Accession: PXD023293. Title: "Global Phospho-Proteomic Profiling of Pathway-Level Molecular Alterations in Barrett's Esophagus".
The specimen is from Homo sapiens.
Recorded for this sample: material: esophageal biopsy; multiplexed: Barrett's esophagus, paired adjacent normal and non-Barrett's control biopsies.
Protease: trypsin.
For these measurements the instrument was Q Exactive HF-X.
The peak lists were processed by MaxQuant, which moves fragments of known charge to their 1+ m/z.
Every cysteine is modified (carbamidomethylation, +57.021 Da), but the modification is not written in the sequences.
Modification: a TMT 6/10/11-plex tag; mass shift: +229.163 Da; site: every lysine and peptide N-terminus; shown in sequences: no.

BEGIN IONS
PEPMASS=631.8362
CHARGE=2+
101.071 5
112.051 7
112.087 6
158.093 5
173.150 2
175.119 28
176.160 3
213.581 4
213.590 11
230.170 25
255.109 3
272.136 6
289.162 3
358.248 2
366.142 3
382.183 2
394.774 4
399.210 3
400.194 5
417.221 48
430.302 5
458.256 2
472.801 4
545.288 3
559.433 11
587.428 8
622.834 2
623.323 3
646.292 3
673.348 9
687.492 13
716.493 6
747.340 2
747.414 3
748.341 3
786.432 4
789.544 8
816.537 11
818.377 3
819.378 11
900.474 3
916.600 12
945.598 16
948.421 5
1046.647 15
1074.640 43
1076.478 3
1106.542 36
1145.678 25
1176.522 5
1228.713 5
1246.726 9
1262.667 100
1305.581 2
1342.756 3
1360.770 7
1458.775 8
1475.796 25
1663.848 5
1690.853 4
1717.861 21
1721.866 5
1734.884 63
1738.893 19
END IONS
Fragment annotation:
* 175.119 = y1
* 458.256 = b4
* 545.288 = b5
* 673.348 = b6
* 786.432 = b7
* 900.474 = b8
* 158.093 = y1-NH3
* 622.834 = precursor-H2O^2
* 623.323 = precursor-NH3^2
* 1262.667 = precursor
* 101.071 = imm Q
* 112.087 = imm R-NH3
* 230.170 = tag ion
Peptide candidates:
1. GGGGSQINSTR [90%]
PTMs: only the fixed ones | Chemical formula: C47[13C]4H88N17[15N]O19 | Monoisotopic mass: 1261.6578 Da | Precursor mass error: +0.1 ppm | Backbone bonds with an ion: 6 of 10 | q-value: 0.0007 | Protein's organism: Homo sapiens | Neutral mass: 1261.658 Da